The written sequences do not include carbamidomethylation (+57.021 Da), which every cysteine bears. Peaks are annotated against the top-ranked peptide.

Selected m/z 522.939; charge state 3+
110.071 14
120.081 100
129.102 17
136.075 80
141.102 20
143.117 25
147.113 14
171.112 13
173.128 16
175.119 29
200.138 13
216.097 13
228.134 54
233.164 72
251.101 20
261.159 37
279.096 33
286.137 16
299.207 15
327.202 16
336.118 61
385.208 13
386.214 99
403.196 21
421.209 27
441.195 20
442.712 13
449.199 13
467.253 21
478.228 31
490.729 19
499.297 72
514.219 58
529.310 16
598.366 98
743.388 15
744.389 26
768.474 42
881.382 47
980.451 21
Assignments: 175.119 (y1) | 881.382 (y8) | 441.195 (y8^2) | 980.451 (y9) | 490.729 (y9^2) | 403.196 (y12^3) | 261.159 (b2) | 233.164 (a2) | 228.134 (int(VGA)) | 327.202 (int(VGAV)) | 110.071 (Imm-H) | 120.081 (Imm-F)
Top hit: FLVGAVVGGPDQHDR [favoured]

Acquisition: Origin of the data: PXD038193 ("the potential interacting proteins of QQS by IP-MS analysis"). Organism: Arabidopsis thaliana. Conditions of this sample: material: anthers; time: flower stage 12-15; genotype: wild type; extract: anti-FLAG immunoprecipitation. Cleavage enzyme: trypsin. Mass spectrometer: LTQ. Fragmentation method: HCD.